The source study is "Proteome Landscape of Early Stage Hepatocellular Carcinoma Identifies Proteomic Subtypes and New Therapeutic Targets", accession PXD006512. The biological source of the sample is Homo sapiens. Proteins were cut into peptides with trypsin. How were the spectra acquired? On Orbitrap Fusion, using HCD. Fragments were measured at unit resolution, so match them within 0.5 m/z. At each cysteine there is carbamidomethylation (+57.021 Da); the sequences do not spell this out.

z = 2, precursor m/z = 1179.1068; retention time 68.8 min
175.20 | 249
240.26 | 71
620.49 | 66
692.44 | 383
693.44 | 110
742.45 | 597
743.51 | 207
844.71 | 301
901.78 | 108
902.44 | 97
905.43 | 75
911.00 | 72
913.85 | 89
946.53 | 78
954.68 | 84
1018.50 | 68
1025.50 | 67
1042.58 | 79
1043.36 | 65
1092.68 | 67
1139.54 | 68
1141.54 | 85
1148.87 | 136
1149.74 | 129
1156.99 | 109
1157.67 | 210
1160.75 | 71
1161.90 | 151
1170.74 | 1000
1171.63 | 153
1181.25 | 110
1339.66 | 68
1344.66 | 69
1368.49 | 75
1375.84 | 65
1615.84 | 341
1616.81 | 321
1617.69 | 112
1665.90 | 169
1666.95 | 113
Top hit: GTVLLADNVICPGAPDFLAHVR and a sodium ion in place of a proton (+21.982 Da), position not fixed by the fragments, 0.40
Precursor neutral mass: 2356.199 Da
Annotation: 175.20 y1, 742.45 y6, 954.68 y8, 1025.50 y9, 1339.66 y12, 1665.90 y15, 692.44 b7, 905.43 b9, 1018.50 b10, 1615.84 b16, 1042.58 b20^2+, 240.26 b3-H2O, 1160.75 b11-H2O, 1375.84 a14, 693.44 b7 M+1, 743.51 y6 M+1, 1616.81 b16 M+1, 1666.95 y15 M+1